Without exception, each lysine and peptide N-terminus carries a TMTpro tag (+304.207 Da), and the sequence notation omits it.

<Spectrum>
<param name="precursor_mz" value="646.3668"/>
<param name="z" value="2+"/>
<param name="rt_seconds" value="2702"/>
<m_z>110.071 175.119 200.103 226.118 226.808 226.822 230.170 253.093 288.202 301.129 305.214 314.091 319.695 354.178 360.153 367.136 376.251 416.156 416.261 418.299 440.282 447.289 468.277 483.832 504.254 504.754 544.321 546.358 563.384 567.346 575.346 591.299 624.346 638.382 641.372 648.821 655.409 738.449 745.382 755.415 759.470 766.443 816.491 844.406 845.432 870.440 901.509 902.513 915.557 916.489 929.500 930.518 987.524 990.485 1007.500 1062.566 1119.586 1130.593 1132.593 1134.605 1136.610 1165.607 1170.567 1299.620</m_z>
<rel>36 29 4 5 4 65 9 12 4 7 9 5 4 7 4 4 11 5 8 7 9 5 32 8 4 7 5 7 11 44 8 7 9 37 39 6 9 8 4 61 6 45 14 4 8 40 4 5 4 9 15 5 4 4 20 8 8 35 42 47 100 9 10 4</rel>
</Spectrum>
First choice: AAQALGVSDR
How sure: good
Mods: only the fixed ones; Molecular formula: C48[13C]7H95N15[15N]2O18; Calculated monoisotopic mass: 1290.7217 Da; Mass error: -2.0 ppm; Bond coverage: 7 of 9
Assignments:
* 175.119 = y1
* 816.491 = b6
* 376.251 = b1
* 916.489 = y9
* 305.214 = whole tag
* 575.346 = b3
* 759.470 = b5
* 447.289 = b2
* 360.153 = y3-NH3
* 915.557 = b7
Likely co-fragmented peptide: YVAQYHDNPQQLR/3 at m/z 646.00, with y2 288.202, y3 416.261, y4 544.321, b2 567.346, b3 638.382, y5 641.372, y6 755.415, b4 766.443, y7 870.440, b5 929.500, y8 1007.500, y9 1170.567

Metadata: Digestion protease: trypsin. The measurements were made on Orbitrap Fusion Lumos.